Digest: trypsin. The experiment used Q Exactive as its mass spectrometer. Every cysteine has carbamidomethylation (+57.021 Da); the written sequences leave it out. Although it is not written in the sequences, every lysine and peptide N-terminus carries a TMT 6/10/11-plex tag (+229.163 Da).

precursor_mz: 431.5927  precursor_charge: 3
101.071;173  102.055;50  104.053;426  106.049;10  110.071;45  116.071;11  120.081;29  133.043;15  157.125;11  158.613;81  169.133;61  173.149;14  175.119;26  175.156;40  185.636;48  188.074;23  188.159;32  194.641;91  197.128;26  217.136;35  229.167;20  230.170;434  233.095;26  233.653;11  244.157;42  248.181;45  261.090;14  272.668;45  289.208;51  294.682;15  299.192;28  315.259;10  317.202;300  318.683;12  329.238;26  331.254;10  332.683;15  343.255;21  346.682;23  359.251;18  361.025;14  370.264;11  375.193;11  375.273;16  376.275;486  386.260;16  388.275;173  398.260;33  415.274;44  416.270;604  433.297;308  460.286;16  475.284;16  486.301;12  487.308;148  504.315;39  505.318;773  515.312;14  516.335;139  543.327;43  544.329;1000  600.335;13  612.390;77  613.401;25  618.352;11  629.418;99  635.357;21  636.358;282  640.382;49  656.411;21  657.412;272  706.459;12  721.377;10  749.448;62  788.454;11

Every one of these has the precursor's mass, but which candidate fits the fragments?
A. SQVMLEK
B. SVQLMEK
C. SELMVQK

The peptide is SVQLMEK (B). Compare the matched b and y ions: 6 for A, 10 for B and 2 for C.

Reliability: 99%
Annotation: imm(Q) = 101.071; imm(E) = 102.055; imm(M) = 104.053; whole tag = 230.170; int. ME-CO = 233.095; y2-H2O++ = 244.157; int. ME = 261.090; a1+ = 289.208; b1+ = 317.202; y3++ = 318.683; y1-NH3+ = 359.251; y1+ = 376.275; a2+ = 388.275; b2-H2O+ = 398.260; b2+ = 416.270; y2-H2O+ = 487.308; y2+ = 505.318; a3+ = 516.335; b3+ = 544.329; y3-H2O+ = 618.352; a4+ = 629.418; y3+ = 636.358; b4-NH3+ = 640.382; b4+ = 657.412; y4+ = 749.448; b5+ = 788.454